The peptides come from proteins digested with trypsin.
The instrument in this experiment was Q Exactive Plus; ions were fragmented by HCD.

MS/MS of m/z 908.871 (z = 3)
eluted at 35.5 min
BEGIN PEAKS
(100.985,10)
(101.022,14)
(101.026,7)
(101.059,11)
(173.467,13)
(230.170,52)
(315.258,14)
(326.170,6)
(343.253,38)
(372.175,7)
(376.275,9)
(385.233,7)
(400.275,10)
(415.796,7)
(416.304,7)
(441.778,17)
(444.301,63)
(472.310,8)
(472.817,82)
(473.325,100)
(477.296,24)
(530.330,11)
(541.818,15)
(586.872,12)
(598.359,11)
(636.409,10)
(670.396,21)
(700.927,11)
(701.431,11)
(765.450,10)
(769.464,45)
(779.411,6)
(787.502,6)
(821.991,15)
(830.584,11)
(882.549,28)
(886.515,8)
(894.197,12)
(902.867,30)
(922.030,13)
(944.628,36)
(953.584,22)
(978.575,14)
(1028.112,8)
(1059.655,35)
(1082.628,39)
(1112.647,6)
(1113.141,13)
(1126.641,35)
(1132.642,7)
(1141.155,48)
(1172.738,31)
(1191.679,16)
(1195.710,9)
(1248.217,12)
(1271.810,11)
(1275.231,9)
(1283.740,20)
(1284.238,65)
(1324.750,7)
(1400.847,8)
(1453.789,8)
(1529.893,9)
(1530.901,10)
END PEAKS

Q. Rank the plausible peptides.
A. (+229.16)-LTPEVLAEIEEVLDNK(+229.16)PK(+229.16)
Match confidence: 0.99

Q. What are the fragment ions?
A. y(1) (376.275); y(2) (473.325); y(3) (830.584); y(3)++ (415.796); y(4) (944.628); y(4)++ (472.817); y(5) (1059.655); y(5)++ (530.330); y(6) (1172.738); y(6)++ (586.872); y(7) (1271.810); y(7)++ (636.409); y(8) (1400.847); y(8)++ (700.927); y(9) (1529.893); y(9)++ (765.450); y(10)++ (821.991); y(11)++ (886.515); y(12)++ (922.030); y(13)++ (978.575); y(14)++ (1028.112); y(16)++ (1141.155); y(17)++ (1191.679); b(1) (343.253); b(2) (444.301); b(4) (670.396); b(5) (769.464); b(6) (882.549); b(7) (953.584); b(8) (1082.628); b(9) (1195.710); b(10) (1324.750); b(11) (1453.789); b(16)++ (1126.641); y(16)-NH3++ (1132.642); a(1) (315.258); a(2) (416.304); precursor-H2O+++ (902.867); internal-PEV (326.170); internal-EIE (372.175); internal-NK(+229.16) (472.310); cleaved tag (230.170); y(8)++ M+1 (701.431); y(9) M+1 (1530.901)

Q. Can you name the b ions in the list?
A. b1, b2, b4, b5, b6, b7, b8, b9, b10, b11 and b16.

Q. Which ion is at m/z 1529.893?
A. m/z 1529.893, ion y(9), the last 9 residues (EEVLDNKPK), charge 1+.

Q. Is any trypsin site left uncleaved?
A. Zero missed sites.

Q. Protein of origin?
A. NADP-dependent oxidoreductase domain-containing protein (CTHT_0073980, G0SI00, Chaetomium thermophilum), residues 327 to 344.